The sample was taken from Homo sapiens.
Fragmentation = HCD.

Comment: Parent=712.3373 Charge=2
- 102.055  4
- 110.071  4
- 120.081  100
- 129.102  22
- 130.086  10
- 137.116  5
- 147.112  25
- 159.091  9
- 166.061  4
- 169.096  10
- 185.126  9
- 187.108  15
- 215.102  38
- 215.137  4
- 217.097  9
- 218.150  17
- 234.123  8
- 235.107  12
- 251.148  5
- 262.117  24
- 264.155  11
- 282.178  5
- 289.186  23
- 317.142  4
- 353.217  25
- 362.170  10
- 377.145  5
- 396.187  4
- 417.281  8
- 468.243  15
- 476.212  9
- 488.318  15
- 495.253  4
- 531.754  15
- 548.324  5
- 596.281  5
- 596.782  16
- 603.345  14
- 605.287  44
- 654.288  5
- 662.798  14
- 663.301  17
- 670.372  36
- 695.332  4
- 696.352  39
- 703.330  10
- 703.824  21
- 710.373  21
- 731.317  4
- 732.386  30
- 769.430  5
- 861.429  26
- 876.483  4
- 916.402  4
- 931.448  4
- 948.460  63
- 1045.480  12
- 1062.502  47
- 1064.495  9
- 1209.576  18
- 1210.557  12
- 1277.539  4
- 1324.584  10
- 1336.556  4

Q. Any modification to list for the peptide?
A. No reportable modification.

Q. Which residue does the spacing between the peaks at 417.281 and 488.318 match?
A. Gap: 71.037 | Match: alanine (A) | Residue mass: 71.037

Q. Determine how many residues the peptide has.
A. It contains 13 residues.

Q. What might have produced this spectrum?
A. VDFNSEEDAKAAK
Posterior probability: 99%

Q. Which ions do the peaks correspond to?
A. imm(E) = 102.055; imm(F) = 120.081; y1-H2O = 129.102; y1-NH3 = 130.086; y1 = 147.112; a2 = 187.108; b2 = 215.102; y2 = 218.150; int(FN-CO) = 234.123; int(FN) = 262.117; y3 = 289.186; b3 = 362.170; int(DFN) = 377.145; y4 = 417.281; b4 = 476.212; y5 = 488.318; y10++ = 531.754; y11-H2O++ = 596.281; y6 = 603.345; y11++ = 605.287; y12-NH3++ = 654.288; y12++ = 662.798; y12++ isotope = 663.301; prec-H2O++ = 703.330; prec-NH3++ = 703.824; y7 = 732.386; y8 = 861.429; y9 = 948.460; y10-NH3 = 1045.480; y10 = 1062.502; y11 = 1209.576; y12 = 1324.584

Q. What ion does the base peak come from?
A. Peak at m/z 120.081, assigned imm(F): the immonium ion of phenylalanine.

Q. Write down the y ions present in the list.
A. y1, y2, y3, y4, y5, y6, y7, y8, y9, y10, y11 and y12.